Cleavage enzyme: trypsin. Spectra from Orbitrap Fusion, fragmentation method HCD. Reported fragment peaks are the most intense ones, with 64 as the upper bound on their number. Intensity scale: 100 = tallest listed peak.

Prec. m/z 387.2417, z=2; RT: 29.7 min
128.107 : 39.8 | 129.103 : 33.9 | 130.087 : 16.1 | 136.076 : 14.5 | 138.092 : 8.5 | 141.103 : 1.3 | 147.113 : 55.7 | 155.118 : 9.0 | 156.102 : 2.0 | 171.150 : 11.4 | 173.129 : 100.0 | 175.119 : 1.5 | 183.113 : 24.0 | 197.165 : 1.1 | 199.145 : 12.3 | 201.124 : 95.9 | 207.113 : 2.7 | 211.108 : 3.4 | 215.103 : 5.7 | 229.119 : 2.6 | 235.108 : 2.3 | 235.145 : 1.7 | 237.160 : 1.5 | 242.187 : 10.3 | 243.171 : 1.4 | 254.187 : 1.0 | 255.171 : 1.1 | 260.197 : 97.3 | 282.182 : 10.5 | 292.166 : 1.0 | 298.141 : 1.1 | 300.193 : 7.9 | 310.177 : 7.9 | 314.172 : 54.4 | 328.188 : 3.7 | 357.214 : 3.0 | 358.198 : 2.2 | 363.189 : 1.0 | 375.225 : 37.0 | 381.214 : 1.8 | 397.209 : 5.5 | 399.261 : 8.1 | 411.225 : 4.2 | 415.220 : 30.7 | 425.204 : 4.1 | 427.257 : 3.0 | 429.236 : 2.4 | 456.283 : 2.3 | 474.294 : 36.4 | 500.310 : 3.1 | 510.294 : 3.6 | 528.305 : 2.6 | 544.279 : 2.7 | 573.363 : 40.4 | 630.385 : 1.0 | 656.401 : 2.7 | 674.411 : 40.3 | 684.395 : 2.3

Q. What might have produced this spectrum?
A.
* VTVVDIK: very high, 99%

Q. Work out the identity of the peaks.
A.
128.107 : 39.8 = none | 129.103 : 33.9 = y1-18 | 130.087 : 16.1 = y1-17 | 136.076 : 14.5 = none | 138.092 : 8.5 = none | 141.103 : 1.3 = none | 147.113 : 55.7 = y1 | 155.118 : 9.0 = none | 156.102 : 2.0 = none | 171.150 : 11.4 = internal VV-28 | 173.129 : 100.0 = a2 | 175.119 : 1.5 = none | 183.113 : 24.0 = b2-18 | 197.165 : 1.1 = none | 199.145 : 12.3 = internal VV | 201.124 : 95.9 = b2 | 207.113 : 2.7 = none | 211.108 : 3.4 = none | 215.103 : 5.7 = internal VD | 229.119 : 2.6 = internal DI | 235.108 : 2.3 = none | 235.145 : 1.7 = none | 237.160 : 1.5 = none | 242.187 : 10.3 = y2-18 | 243.171 : 1.4 = y2-17 | 254.187 : 1.0 = none | 255.171 : 1.1 = none | 260.197 : 97.3 = y2 | 282.182 : 10.5 = b3-18 | 292.166 : 1.0 = none | 298.141 : 1.1 = none | 300.193 : 7.9 = b3 | 310.177 : 7.9 = none | 314.172 : 54.4 = internal VVD | 328.188 : 3.7 = internal VDI | 357.214 : 3.0 = y3-18 | 358.198 : 2.2 = y3-17 | 363.189 : 1.0 = none | 375.225 : 37.0 = y3 | 381.214 : 1.8 = none | 397.209 : 5.5 = none | 399.261 : 8.1 = b4 | 411.225 : 4.2 = none | 415.220 : 30.7 = internal TVVD | 425.204 : 4.1 = none | 427.257 : 3.0 = internal VVDI | 429.236 : 2.4 = none | 456.283 : 2.3 = y4-18 | 474.294 : 36.4 = y4 | 500.310 : 3.1 = none | 510.294 : 3.6 = none | 528.305 : 2.6 = none | 544.279 : 2.7 = none | 573.363 : 40.4 = y5 | 630.385 : 1.0 = none | 656.401 : 2.7 = y6-18 | 674.411 : 40.3 = y6 | 684.395 : 2.3 = none

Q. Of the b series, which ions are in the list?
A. b2, b3 and b4.